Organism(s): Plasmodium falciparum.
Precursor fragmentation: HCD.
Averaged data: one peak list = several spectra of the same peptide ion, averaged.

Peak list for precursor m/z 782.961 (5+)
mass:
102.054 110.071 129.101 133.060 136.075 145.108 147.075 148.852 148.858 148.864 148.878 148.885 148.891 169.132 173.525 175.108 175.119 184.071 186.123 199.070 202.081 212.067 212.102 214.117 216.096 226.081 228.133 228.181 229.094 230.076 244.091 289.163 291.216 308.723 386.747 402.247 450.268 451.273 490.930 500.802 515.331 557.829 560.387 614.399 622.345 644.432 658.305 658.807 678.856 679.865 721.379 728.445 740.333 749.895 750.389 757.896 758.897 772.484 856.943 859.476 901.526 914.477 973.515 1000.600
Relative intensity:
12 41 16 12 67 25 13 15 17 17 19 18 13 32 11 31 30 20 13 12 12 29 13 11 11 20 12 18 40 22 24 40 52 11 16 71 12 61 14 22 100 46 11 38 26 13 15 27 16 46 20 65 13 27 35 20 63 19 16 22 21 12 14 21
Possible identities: {"[+144.1021]-K[+144.1021]NIQEVNEDTGPVNEQS[+79.9663]DDDNNNNMNVIINR": "medium, 80%", "[+144.1021]-K[+144.1021]NIQEVNEDT[+79.9663]GPVNEQSDDDNNNNMNVIINR": "very low, 20%"}
The site of the modification is ambiguous.
Fragment ions (top candidate):
y4: 515.331
y3: 402.247
y6: 728.445
b11^2: 758.897
b5^2: 451.273
b9^2: 679.865
b7^2: 557.829
y2: 289.163
int NN: 229.094
y5: 614.399
b11-NH3^2: 750.389
y1: 175.119
b11-H2O^2: 749.895
b8^2: 622.345
whole tag: 145.108
int NE: 244.091
int DN: 230.076
y7: 859.476
b6^2: 500.802
b6: 1000.600
b5: 901.526
b10-H2O^2: 721.379
int NE-H2O: 226.081
b4: 772.484
b13^2: 856.943
b4^2: 386.747
y8: 973.515
int VN-CO: 186.123
b3: 644.432
int NI: 228.133
int DN-CO: 202.081
E immonium: 102.054
int VN: 214.117
int NE-CO: 216.096